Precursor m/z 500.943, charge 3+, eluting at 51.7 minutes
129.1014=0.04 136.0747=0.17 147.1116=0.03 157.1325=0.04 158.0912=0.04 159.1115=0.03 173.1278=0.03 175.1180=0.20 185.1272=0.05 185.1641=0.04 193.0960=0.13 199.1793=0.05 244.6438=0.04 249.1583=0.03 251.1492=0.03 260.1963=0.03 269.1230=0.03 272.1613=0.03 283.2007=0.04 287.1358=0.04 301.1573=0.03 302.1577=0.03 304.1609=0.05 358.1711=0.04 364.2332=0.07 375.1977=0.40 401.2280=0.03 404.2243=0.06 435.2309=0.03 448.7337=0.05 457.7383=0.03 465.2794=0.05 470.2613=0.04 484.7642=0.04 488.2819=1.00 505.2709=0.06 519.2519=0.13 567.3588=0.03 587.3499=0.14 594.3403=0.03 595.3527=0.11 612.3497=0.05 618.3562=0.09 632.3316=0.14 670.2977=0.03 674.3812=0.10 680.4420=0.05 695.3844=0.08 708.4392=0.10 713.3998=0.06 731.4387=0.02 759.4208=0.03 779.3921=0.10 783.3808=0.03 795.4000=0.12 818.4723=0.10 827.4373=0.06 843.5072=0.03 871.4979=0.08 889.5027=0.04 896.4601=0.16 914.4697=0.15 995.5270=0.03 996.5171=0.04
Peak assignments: 175.1180 (y1); 304.1609 (y2); 375.1977 (y3); 488.2819 (y4); 244.6438 (y4++); 587.3499 (y5); 674.3812 (y6); 364.2332 (b3); 465.2794 (b4); 612.3497 (b5); 713.3998 (b6); 827.4373 (b7); 914.4697 (b8); 457.7383 (b8++); 158.0912 (y1-NH3); 287.1358 (y2-NH3); 358.1711 (y3-NH3); 594.3403 (b5-H2O); 695.3844 (b6-H2O); 896.4601 (b8-H2O); 448.7337 (b8-H2O++); 995.5270 (b9-H2O); 996.5171 (b9-NH3); 199.1793 (a2); 157.1325 (internal IA-CO); 185.1272 (internal IA); 251.1492 (internal LH)
Top candidate: ILHTFTNSVIAER (confidence 0.99)
Molecular formula: C67H109N19O20
Monoisotopic mass: 1499.8096 Da
Explained intensity: 59%
Cleavages seen: 10 of 12
Source protein: Cytochrome P450 4V2 (CYP4V2, Q6ZWL3)
Location: 260-272
Species: Homo sapiens
Stretches of unproven order: I1-H3

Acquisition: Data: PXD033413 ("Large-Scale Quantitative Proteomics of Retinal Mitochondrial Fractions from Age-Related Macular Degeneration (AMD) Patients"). Species: Homo sapiens. Experimental condition: material: retinal pigment epithelium, organelle-enriched fraction; clinical group: early AMD (Minnesota Grading System stage 2). Enzyme used for proteolysis: trypsin. Mass spectrometer: Orbitrap Fusion Lumos.